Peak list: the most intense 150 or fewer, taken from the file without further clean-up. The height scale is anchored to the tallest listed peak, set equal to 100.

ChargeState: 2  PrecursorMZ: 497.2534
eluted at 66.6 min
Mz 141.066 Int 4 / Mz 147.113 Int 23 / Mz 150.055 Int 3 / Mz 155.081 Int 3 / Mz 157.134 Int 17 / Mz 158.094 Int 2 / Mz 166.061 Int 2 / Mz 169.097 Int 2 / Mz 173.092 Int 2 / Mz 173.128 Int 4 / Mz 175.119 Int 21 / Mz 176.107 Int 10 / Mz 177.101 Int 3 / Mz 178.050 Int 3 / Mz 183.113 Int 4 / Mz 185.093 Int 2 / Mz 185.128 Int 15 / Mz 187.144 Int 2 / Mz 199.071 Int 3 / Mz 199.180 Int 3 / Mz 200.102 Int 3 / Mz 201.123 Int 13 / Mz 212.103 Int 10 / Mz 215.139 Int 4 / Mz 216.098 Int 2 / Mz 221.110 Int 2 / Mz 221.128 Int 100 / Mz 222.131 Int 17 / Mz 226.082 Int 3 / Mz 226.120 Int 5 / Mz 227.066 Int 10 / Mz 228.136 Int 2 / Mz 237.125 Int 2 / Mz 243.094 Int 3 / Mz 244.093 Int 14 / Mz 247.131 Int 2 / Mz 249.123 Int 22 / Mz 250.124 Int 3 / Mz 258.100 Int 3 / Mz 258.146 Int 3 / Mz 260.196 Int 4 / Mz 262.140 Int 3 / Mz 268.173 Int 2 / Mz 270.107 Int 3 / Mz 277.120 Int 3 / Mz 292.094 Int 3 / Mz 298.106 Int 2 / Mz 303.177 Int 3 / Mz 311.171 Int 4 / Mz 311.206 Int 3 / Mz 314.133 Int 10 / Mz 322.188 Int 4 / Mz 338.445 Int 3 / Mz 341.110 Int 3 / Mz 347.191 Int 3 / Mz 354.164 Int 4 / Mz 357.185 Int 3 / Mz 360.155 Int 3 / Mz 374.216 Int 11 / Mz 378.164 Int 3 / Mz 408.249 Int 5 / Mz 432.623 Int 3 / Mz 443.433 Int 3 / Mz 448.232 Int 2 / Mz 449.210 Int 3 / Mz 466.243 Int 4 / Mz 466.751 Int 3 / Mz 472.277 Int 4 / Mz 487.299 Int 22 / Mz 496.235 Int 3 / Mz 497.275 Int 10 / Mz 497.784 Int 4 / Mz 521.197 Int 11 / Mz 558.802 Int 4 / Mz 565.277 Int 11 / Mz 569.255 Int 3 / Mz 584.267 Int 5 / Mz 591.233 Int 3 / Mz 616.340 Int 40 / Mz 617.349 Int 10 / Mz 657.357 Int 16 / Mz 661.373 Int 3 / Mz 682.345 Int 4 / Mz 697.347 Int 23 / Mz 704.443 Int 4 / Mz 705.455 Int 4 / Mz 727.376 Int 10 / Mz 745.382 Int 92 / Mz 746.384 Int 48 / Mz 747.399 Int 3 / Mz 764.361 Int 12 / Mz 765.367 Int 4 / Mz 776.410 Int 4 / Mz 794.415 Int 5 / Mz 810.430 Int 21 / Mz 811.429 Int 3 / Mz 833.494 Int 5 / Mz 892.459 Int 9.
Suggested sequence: TFEELAQR
Match probability: 0.99
Modifications: none; Elemental formula: C43H68N12O15; Calculated mass: 992.4927 Da; Precursor mass error: -0.5 ppm; Backbone bonds with an ion: 7 of 7; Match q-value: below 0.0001; Protein: peptidylprolyl isomerase (prsA, Q6MR41); Species: Bdellovibrio bacteriovorus; Order not shown by the fragments: none
Assigned peaks: y(1) at 175.119, y(2) at 303.177, y(3) at 374.216, y(4) at 487.299, y(5) at 616.340, y(6) at 745.382, y(7) at 892.459, b(2) at 249.123, b(3) at 378.164, y(1)-NH3 at 158.094, y(3)-NH3 at 357.185, y(6)-H2O at 727.376, b(3)-H2O at 360.155, a(2) at 221.128, int. LA-CO at 157.134, int. LA at 185.128, int. AQ at 200.102, int. FE at 277.120, a(2) 13C at 222.131, b(2) 13C at 250.124, y(6) 13C at 746.384

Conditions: Sample conditions: organism: Bdellovibrio bacteriovorus; material: cells; extract: whole cell extract; method: Q Exactive, HCD, 120 min gradient. For digestion, trypsin was used. Spectra were acquired by HCD fragmentation.